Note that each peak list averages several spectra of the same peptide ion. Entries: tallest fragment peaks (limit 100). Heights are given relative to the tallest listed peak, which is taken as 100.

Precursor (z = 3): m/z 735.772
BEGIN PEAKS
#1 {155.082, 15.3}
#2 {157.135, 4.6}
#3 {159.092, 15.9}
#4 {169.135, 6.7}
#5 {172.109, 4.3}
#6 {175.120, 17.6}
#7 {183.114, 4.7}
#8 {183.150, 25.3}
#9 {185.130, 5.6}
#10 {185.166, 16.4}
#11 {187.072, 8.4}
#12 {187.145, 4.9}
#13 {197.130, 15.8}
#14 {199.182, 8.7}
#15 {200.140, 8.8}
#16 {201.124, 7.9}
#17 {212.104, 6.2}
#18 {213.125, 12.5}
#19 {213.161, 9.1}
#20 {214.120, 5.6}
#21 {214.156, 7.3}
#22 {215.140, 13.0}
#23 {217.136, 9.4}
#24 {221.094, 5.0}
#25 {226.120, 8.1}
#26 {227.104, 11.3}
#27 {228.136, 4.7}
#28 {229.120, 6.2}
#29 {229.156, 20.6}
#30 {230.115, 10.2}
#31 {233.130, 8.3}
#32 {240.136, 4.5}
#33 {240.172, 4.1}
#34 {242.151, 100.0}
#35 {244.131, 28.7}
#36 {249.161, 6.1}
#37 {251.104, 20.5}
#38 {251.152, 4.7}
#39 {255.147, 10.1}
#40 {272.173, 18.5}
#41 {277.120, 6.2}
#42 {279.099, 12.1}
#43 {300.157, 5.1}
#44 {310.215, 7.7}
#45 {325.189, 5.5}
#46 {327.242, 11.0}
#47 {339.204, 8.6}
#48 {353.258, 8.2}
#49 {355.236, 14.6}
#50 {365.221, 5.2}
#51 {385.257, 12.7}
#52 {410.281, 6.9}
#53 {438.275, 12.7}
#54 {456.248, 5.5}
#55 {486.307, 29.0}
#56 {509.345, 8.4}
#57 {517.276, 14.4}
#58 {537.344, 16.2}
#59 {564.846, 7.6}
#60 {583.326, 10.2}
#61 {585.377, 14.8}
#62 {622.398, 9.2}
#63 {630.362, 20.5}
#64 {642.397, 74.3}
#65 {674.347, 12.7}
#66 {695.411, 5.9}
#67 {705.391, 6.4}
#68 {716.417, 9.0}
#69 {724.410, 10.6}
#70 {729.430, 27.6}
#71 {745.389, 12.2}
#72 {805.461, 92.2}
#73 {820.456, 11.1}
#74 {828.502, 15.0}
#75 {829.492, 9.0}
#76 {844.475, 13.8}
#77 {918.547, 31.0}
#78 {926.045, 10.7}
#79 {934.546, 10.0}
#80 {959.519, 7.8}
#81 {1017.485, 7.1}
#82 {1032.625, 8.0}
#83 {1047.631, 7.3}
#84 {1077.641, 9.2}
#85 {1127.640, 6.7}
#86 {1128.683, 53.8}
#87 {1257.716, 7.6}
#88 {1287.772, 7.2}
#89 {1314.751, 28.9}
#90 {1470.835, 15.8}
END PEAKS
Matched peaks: 175.12 = y1; 272.17 = y2; 385.26 = y3; 486.31 = y4; 585.38 = y5; 642.40 = y6; 805.46 = y7; 918.55 = y8; 1128.68 = y10; 564.85 = y10++; 1257.72 = y11; 1314.75 = y12; 1470.84 = y14; 926.05 = y18++; 242.15 = b3; 355.24 = b4; 622.40 = b7; 1077.64 = b12; 1287.77 = b14; 255.15 = y2-NH3; 214.16 = a3; 327.24 = a4; 155.08 = internal-PG; 157.14 = internal-AI-CO; 183.11 = internal-VT-H2O; 185.13 = internal-AI; 187.07 = internal-GE; 187.15 = internal-TL-CO; 197.13 = internal-TL-H2O; 201.12 = internal-VT; 214.12 = internal-GVG; 215.14 = internal-TL; 221.09 = internal-YG; 227.10 = internal-EP; 438.28 = internal-PGLLG; 537.34 = internal-PGLLGV
Proposed sequence: GAIIPGLLGVGEPLIYGVTLPR
Confidence: 99%
PTMs: none
Matched intensity: 56%
Bond coverage: 15 of 21
Protein match: PTS system N-acetylmuramic acid-specific EIIBC component (murP, P77272)
Species: Escherichia coli
Order not fixed by the main ion series: G1-I3, P5-L7, G9-V10, P13-L14

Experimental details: The origin of the sample is Escherichia coli. Fragmented using HCD.